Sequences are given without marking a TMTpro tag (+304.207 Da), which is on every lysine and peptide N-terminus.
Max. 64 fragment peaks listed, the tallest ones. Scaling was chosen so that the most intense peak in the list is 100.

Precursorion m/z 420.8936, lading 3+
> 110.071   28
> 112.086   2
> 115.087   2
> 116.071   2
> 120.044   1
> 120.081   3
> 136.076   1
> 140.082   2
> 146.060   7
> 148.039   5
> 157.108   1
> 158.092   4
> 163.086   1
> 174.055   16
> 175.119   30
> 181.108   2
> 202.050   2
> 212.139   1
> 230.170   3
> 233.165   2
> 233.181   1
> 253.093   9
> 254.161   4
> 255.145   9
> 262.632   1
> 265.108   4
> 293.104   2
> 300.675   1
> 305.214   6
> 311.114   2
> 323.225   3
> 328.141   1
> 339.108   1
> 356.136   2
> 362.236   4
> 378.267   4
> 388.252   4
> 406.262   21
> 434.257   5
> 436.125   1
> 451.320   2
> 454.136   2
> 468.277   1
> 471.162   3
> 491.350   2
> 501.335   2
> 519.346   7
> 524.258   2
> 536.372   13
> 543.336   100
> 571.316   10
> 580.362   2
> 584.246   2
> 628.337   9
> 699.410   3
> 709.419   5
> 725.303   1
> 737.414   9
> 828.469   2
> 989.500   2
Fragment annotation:
175.12  y1
524.26  y4
262.63  y4++
406.26  b1
519.35  b2
737.41  b3
989.50  b5
157.11  y1-H2O
158.09  y1-NH3
254.16  y2-H2O
255.15  y2-NH3
725.30  y5-NH3
501.34  b2-H2O
378.27  a1
491.35  a2
709.42  a3
471.16  int W(diox)HD
584.25  int LW(diox)HD
110.07  H immonium
112.09  R-NH3 immonium
305.21  whole tag
Interpretation: TLW(diox)HDPR
Assignment confidence: probable
Elemental formula: C50[13C]7H86N14[15N]2O16
Precursor error: +0.5 ppm
Explained intensity: 38%
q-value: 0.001
Protein's organism: Mus musculus

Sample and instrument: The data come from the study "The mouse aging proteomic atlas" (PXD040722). The sample material stems from Mus musculus. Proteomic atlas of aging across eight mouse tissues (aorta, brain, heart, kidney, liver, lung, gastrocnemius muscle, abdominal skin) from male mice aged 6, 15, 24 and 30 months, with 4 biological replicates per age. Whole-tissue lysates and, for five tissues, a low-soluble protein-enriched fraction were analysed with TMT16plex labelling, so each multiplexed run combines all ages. The sample: strain: C57BL/6J; genotype: wild type; mixed in run: ages 6, 15, 24 and 30 months. The proteins underwent trypsin digestion. Mass spectrometer: Orbitrap Fusion Lumos.